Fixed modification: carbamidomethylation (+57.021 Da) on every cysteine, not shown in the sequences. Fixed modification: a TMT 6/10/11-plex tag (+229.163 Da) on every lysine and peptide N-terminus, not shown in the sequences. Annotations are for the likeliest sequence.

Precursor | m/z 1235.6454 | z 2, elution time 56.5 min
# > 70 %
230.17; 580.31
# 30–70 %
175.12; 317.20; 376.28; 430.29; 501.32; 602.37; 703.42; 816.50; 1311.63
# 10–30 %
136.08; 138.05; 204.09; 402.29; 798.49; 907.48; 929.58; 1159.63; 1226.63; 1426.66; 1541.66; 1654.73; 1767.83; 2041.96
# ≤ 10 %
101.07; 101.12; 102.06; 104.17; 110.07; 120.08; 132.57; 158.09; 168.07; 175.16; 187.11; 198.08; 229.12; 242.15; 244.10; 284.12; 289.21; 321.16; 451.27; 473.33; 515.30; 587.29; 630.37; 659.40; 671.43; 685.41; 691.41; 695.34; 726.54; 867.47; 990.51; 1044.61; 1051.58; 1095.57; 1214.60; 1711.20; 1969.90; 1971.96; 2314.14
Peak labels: 175.12 [y1 +R]; 451.27 [y3 +LY]; 580.31 [y4 +E]; 695.34 [y5 +D]; 907.48 [y7 +VL]; 1311.63 [y11]; 1426.66 [y12 +D]; 317.20 [b1 +S]; 430.29 [b2 +I]; 501.32 [b3 +A]; 602.37 [b4 +T]; 703.42 [b5 +T]; 816.50 [b6 +L]; 929.58 [b7 +I]; 1044.61 [b8 +D]; 1159.63 [b9 +D]; 158.09 [y1-NH3]; 321.16 [y2-NH3]; 685.41 [b5-H2O]; 798.49 [b6-H2O]; 289.21 [a1]; 402.29 [a2]; 473.33 [a3]; 1226.63 [precursor-H2O(2+)]; 229.12 [int ID]; 102.06 [immonium E]; 136.08 [immonium Y]; 230.17 [whole tag]
Candidate: SIATTLIDDTSSEVLDELYR
Conf.: 99%
PTMs: only the fixed ones | Monoisotopic mass: 2469.2689 Da | Mass error: +3.0 ppm | Backbone bonds with an ion: 14 of 19 | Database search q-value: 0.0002 | Protein match: Tumor necrosis factor alpha-induced protein 8 (TNFAIP8, O95379) | Residues: 37-56 | Observed mass: 2469.276 Da

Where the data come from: The analysed material came from Homo sapiens. Sample conditions: run type: fraction series; material: synovial tissue; mixed groups: rheumatoid arthritis pools and osteoarthritis pools; extract: high pH reversed-phase peptide fraction. The enzyme used for digestion was trypsin. The measurements used Q Exactive as the mass spectrometer and HCD for fragmentation.